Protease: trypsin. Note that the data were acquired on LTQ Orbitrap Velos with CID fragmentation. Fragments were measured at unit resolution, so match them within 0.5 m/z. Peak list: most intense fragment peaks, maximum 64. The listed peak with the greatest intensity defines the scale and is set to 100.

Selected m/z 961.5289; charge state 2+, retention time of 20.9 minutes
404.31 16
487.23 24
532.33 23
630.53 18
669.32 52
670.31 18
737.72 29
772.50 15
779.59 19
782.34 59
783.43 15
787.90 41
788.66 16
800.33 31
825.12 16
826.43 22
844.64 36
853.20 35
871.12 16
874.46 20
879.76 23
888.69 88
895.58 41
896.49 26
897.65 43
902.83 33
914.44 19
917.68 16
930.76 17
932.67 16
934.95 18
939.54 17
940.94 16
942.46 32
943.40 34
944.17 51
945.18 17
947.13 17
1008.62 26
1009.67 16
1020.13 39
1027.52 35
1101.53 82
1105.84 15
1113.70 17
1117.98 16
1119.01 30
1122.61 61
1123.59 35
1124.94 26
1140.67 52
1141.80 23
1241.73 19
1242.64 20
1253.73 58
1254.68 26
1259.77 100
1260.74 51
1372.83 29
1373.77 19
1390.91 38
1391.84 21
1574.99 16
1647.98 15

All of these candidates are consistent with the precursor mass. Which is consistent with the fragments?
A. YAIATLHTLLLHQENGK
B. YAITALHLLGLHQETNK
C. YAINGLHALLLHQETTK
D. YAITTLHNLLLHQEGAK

(D)
Ion types: b and y; matched: 7 for A, 6 for B, 5 for C and 24 for D.

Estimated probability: 0.99
Fragment annotation:
- 404.31: y4
- 532.33: y5 or b5-H2O
- 630.53: y11++
- 669.32: y6
- 670.31: y6 13C
- 737.72: y13++
- 772.50: a7
- 782.34: y7
- 783.43: y7 13C
- 787.90: y14++
- 800.33: b7
- 844.64: y15++
- 853.20: b15++
- 888.69: b16++
- 895.58: y8
- 914.44: b8
- 1008.62: y9
- 1009.67: y9 13C
- 1027.52: b9
- 1122.61: y10
- 1123.59: y10 13C
- 1140.67: b10
- 1141.80: b10 13C
- 1241.73: y11-H2O
- 1242.64: y11-NH3
- 1253.73: b11
- 1254.68: b11 13C
- 1259.77: y11
- 1260.74: y11 13C
- 1372.83: y12
- 1390.91: b12
- 1391.84: b12 13C
- 1574.99: y14
- 1647.98: b14